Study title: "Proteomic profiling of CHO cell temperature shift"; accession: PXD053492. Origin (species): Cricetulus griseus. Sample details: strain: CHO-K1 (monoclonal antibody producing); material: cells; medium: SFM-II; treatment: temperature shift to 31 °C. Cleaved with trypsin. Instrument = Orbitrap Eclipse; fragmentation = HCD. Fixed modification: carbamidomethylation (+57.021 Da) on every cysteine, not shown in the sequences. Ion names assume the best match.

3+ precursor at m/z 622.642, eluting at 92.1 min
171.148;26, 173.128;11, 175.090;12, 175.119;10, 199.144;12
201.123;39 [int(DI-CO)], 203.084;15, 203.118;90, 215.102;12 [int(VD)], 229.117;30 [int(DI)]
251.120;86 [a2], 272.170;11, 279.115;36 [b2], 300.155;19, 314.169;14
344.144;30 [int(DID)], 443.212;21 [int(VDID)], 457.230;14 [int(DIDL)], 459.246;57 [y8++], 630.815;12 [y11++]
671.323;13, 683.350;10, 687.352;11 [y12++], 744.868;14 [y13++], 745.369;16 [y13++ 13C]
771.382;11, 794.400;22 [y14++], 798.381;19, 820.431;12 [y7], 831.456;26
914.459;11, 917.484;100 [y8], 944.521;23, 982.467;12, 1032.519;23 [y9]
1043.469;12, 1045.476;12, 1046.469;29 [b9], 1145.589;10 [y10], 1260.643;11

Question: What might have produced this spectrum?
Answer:
#1 FMVDIDLDPGCTLNKK (0.99)

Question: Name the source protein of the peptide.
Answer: threonine--tRNA ligase (Tars1, G3HIQ0), residues 645 to 660.

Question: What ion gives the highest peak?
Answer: Identity of m/z 917.484: y8 - the last 8 residues (PGCTLNKK), charge 1+.